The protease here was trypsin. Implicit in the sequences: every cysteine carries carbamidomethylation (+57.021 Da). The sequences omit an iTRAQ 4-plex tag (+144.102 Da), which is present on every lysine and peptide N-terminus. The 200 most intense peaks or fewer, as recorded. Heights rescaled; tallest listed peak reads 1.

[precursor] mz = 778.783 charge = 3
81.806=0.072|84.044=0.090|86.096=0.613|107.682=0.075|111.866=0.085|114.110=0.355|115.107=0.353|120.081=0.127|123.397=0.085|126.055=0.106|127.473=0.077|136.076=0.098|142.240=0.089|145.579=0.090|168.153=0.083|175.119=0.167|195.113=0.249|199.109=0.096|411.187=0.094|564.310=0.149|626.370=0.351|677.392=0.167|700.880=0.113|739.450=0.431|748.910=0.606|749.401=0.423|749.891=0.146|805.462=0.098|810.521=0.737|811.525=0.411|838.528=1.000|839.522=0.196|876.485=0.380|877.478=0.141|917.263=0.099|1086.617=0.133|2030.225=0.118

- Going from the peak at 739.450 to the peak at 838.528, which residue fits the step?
  The residue matching the gap of 99.078 is valine (V), residue mass 99.068.

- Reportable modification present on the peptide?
  No, none.

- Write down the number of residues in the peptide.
  Length: 19 residues.

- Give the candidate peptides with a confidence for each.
  RPVELVPPESPLAQLFLER
Reliability: high
Close rivals: none

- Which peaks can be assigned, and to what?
  838.528 = b6+; 810.521 = a6+; 86.096 = L/I immonium; 748.910 = y13++; 739.450 = b5+; 811.525 = a6+ isotope; 876.485 = y7+; 114.110 = reporter ion; 115.107 = reporter ion; 626.370 = b4+; 195.113 = int. PP; 175.119 = y1+; 677.392 = y5+; 564.310 = y4+; 1086.617 = y9+; 120.081 = F immonium; 805.462 = y6+; 411.187 = int. PPES; 84.044 = E-H2O immonium

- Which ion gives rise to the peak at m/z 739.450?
  The ion b5+ accounts for m/z 739.450: the first 5 residues (RPVEL), charge 1+.

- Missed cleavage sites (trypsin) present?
  Zero missed sites.

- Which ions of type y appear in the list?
  y1, y4, y5, y6, y7, y9 and y13.

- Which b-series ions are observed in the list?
  b4, b5 and b6.